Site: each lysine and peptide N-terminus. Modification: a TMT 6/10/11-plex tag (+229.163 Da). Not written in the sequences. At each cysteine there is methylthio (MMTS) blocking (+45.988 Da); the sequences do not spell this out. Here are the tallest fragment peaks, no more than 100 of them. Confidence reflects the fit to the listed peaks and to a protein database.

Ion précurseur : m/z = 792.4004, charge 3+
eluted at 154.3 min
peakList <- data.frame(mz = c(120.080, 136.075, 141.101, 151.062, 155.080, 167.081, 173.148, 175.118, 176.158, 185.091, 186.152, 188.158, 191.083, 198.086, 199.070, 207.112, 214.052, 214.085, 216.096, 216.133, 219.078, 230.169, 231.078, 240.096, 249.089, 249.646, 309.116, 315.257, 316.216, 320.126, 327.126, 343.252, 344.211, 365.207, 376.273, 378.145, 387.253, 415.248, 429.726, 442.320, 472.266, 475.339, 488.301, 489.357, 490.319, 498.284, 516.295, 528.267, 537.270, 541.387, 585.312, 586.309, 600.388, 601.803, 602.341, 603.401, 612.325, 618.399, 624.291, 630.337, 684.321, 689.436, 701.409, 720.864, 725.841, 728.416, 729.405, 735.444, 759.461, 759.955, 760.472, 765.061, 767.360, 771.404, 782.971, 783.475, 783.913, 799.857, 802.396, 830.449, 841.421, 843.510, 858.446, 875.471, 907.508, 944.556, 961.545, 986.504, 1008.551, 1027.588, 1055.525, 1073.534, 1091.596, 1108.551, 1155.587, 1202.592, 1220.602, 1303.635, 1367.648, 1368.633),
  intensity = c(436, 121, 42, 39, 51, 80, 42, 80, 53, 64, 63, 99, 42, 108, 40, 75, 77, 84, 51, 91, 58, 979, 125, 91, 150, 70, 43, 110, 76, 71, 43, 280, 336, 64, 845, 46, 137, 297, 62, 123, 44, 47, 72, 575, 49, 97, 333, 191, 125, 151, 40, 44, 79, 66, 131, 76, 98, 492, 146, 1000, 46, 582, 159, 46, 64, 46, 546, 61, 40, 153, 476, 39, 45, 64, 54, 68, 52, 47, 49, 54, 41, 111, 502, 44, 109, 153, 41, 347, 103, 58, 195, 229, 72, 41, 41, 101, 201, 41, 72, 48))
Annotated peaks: y1+ (376.273), y2+ (489.357), y3+ (618.399), y4+ (689.436), y5+ (760.472), y6+ (907.508), y7+ (1008.551), y8+ (1155.587), b1+ (344.211), b2+ (415.248), b3+ (516.295), b4+ (630.337), b5+ (729.405), b6+ (858.446), b7+ (986.504), b8+ (1073.534), b9+ (1220.602), b10+ (1367.648), y3-H2O+ (600.388), y6-CH4SO+ (843.510), y7-CH4SO+ (944.556), y8-CH4SO+ (1091.596), b3-H2O+ (498.284), b4-H2O+ (612.325), b6-NH3+ (841.421), b8-H2O+ (1055.525), b9-H2O+ (1202.592), b10-CH4SO+ (1303.635), a1+ (316.216), a2+ (387.253), a3+ (488.301), a4+ (602.341), a5+ (701.409), a6+ (830.449), M[Oxidation]A-CO internal (191.083), TN-H2O internal (198.086), TN internal (216.096), M[Oxidation]A internal (219.078), M[Oxidation]T-H2O internal (231.078), M[Oxidation]T internal (249.089), TM[Oxidation]A internal (320.126), Imm-F (120.080), cleaved tag (230.169)
Possible sequences:
1. NATNVEQSFM[Oxidation]TM[Oxidation]AAEIK, 99%
Mods: oxidation on M10 and oxidation on M12 | Molecular formula: C95[13C]8H169N23[15N]2O34S2 | Calculated mass: 2374.1914 Da | Explained intensity: 72% | Cleavages seen: 16 of 16 | Residues the ladder does not order: none

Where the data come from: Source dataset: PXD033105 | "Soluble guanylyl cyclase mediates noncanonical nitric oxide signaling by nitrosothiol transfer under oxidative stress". The study's record names Mus musculus and Rattus norvegicus. Peptides were produced with trypsin as the protease. The instrument used was Q Exactive HF.